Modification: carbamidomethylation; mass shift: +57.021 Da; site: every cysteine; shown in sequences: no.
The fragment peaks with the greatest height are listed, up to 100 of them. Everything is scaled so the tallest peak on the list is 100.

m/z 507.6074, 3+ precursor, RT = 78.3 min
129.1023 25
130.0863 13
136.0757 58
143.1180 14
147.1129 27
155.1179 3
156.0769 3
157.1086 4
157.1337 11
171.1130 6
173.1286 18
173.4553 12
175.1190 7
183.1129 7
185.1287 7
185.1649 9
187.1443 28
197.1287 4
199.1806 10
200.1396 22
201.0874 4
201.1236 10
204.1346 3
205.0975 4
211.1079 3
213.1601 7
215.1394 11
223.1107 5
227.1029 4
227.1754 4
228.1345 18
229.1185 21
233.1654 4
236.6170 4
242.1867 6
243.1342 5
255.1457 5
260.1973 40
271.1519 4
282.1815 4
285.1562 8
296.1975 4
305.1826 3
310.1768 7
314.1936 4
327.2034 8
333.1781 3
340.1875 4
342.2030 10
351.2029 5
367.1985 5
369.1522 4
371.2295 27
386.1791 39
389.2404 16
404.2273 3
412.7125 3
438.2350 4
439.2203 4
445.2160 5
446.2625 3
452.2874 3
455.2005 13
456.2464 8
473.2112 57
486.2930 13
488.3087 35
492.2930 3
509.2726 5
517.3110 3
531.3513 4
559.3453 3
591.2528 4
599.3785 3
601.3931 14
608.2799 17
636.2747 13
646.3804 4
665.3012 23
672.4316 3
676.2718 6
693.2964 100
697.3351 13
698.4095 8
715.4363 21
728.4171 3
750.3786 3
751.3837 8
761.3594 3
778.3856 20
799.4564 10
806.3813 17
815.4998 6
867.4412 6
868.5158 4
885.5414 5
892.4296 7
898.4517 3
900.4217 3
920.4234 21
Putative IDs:
1. RNDSYGLNIVELK (99%)
Modifications: none
Calculated monoisotopic mass: 1519.7995 Da
Bonds covered: 11 of 12
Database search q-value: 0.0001
Source protein: Cytidylyltransferase (spsF, D5RFG0)
Location: 299-311
Protein's organism: Fusobacterium nucleatum
Residues whose order the peaks leave open: R1-N2
Assigned peaks:
y1: 147.11
y2: 260.20
y3: 389.24
y4: 488.31
y5: 601.39
y6: 715.44
y8: 885.54
b2: 271.15
b3: 386.18
b4: 473.21
b5: 636.27
b6: 693.30
b7: 806.38
b8: 920.42
y1-H2O: 129.10
y1-NH3: 130.09
y2-H2O: 242.19
y3-H2O: 371.23
y6-NH3: 698.41
y8-NH3: 868.52
b3-NH3: 369.15
b4-H2O: 455.20
b6-NH3: 676.27
a4: 445.22
a5: 608.28
a6: 665.30
a7: 778.39
a8: 892.43
internal-GL-CO: 143.12
internal-GL: 171.11
internal-IV-CO: 185.16
internal-LN-CO: 200.14
internal-VE-CO: 201.12
internal-VE-H2O: 211.11
internal-IV: 213.16
internal-EL-CO: 215.14
internal-LN: 228.13
internal-VE: 229.12
internal-EL: 243.13
internal-GLN: 285.16
internal-NIV: 327.20
internal-IVE: 342.20
internal-NIVE: 456.25
imm Y: 136.08

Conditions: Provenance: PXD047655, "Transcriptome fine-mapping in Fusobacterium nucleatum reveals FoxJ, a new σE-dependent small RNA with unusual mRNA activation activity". The material is from Fusobacterium nucleatum subsp. nucleatum ATCC 23726. Recorded for this sample: strain: ATCC 23726; material: cells; genome: NZ_CP028109.1. The digest was prepared with trypsin. Measured on Orbitrap Fusion (HCD).